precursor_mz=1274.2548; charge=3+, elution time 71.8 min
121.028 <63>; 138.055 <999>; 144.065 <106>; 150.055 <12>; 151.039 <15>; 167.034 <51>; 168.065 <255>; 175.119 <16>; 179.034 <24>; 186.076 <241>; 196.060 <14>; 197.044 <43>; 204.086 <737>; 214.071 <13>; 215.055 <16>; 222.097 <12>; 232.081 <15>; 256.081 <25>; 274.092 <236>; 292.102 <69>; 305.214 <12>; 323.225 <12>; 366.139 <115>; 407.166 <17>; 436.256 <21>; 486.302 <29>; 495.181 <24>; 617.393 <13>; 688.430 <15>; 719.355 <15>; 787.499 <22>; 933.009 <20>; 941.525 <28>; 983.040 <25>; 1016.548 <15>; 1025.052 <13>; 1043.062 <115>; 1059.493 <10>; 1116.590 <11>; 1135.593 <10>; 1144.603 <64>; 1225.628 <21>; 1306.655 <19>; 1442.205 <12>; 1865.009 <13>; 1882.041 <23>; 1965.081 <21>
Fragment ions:
* 175.119 = y1
* 486.302 = y4
* 436.256 = b1
* 138.055 = HexNAc fragment
* 144.065 = HexNAc fragment
* 168.065 = HexNAc-2H2O
* 186.076 = HexNAc-H2O
* 204.086 = HexNAc
* 274.092 = NeuAc-H2O
* 292.102 = NeuAc
* 366.139 = HexHexNAc
* 941.525 = Y0 2+
* 1043.062 = Y1 2+
* 1144.603 = Y2 2+
* 1225.628 = Y3 2+
* 1306.655 = Y4 2+
* 1882.041 = Y0
* 305.214 = cleaved tag
Peptide: (tmtpro)-MIENGSLSFLPTLR carrying about 1939 Da of N-glycan of unsettled composition
Confidence: 90%
Measured neutral mass: 3819.743 Da

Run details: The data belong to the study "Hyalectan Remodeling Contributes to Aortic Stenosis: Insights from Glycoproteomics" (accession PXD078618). Sample: Homo sapiens. Sample details: material: aortic valve leaflet; extract: guanidine HCl extract, glycopeptide enriched (HILIC-Z); multiplexed groups: control valve, noncalcified and calcified regions of diseased valve, pooled reference. Digested with trypsin. Peptides were fragmented with HCD and the spectra were recorded on Orbitrap Ascend.